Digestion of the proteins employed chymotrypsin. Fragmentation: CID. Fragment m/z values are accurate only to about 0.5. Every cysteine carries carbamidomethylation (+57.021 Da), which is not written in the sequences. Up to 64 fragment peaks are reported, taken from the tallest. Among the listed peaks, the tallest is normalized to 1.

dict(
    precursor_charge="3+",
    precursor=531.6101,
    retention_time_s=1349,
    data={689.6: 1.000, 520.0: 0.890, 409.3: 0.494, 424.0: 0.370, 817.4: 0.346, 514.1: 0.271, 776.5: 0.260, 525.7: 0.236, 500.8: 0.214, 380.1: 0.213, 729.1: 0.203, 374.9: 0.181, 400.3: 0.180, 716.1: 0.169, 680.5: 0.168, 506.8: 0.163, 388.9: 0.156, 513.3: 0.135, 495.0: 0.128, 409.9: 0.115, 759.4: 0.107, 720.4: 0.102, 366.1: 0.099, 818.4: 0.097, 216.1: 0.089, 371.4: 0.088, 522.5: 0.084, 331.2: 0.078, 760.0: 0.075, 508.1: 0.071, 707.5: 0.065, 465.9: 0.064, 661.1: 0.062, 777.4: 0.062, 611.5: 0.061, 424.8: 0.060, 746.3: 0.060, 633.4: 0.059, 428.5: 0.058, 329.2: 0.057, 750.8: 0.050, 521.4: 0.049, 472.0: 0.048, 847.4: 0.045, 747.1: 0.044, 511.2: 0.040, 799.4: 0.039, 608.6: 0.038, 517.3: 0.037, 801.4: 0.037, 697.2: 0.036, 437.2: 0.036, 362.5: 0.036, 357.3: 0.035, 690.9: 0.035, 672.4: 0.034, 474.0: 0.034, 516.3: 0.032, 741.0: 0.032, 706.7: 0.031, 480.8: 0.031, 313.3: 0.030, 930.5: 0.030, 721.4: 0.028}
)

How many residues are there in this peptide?
It contains 15 residues.

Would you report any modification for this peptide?
No, nothing to report.

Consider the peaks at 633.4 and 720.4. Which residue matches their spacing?
The observed gap, 87.0, agrees with the residue mass of serine (S), 87.0.

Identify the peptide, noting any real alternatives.
TNGVRTFPSVRQSSG
Conf.: 99%

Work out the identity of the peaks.
y(13)++ 689.6, y(8)++ 409.3, y(8) 817.4, b(7) 776.5, parent-H2O+++ 525.7, b(13)++ 716.1, y(13)-H2O++ 680.5, b(14)+++ 506.8, b(7)++ 388.9, y(7) 720.4, y(8) 13C 818.4, b(2) 216.1, y(12)++ 661.1, b(7) 13C 777.4, y(6) 633.4, b(11)++ 608.6, y(5)-NH3 517.3, b(12)++ 672.4, y(5)-H2O 516.3, b(9)++ 480.8, y(7) 13C 721.4